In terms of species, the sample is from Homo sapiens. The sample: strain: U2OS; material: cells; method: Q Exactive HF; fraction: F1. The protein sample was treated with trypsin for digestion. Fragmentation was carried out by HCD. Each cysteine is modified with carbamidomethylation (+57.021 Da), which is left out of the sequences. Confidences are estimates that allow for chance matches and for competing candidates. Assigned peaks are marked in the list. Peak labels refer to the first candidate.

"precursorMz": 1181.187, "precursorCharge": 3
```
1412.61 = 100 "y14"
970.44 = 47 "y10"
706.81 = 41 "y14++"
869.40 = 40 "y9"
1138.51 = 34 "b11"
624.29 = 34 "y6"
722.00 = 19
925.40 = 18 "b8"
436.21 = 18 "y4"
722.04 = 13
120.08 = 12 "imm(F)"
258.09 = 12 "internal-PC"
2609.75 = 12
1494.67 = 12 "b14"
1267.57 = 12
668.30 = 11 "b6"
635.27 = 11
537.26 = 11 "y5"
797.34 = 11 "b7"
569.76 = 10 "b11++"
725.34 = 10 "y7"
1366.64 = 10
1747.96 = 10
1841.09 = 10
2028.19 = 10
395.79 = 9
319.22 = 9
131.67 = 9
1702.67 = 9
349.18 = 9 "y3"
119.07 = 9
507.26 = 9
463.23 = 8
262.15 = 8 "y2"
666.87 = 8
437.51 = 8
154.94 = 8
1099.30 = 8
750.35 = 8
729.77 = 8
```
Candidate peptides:
1) SEQSHVEQGGVQVEFVGDSEPCGQTGSTSTSSSR isolated at M+1 [likely, 80%]
2) SEQSHVEQGGVQ[Deamidated]VEFVGDSEPCGQTGSTSTSSSR [unlikely, 10%]
Species: Homo sapiens